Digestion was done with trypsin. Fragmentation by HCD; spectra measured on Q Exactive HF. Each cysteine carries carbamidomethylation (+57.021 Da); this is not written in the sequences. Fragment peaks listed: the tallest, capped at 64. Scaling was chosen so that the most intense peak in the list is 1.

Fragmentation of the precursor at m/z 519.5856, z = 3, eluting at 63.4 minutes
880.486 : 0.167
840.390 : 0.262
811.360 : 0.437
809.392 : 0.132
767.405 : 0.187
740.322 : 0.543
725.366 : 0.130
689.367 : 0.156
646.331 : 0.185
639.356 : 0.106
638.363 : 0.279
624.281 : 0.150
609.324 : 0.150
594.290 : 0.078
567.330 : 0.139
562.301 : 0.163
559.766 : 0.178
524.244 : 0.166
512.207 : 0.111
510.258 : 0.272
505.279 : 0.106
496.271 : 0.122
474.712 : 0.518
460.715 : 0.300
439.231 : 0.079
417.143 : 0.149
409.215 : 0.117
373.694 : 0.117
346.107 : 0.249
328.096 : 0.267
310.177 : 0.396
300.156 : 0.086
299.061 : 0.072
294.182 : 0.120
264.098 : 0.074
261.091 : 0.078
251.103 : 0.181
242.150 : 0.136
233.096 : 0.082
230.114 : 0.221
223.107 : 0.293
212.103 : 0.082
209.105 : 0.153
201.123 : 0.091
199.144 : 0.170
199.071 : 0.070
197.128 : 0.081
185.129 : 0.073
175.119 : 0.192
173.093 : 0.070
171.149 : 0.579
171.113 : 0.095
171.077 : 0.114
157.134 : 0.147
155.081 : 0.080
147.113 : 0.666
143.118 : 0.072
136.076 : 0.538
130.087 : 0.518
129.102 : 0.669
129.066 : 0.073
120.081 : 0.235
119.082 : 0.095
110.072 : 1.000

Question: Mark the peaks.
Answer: 110.072 imm. H | 129.102 y1-H2O | 147.113 y1 | 740.322 b6 | 136.076 imm. Y | 130.087 y1-NH3 | 474.712 b8²⁺ | 811.360 b7 | 310.177 y2 | 510.258 y4 | 559.766 b10²⁺ | 524.244 b9²⁺ | 209.105 int AH | 609.324 y5 | 624.281 b11²⁺ | 409.215 y7²⁺ | 373.694 y6²⁺ | 512.207 b4 | 171.113 int VA | 300.156 int LDA | 143.118 int VA-CO

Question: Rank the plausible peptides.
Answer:
  [Gln->pyro-Glu]-QRDELDAHVAEYK [0.99]

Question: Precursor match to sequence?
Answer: Error in ppm: +5.3 (calculated m/z 519.5828).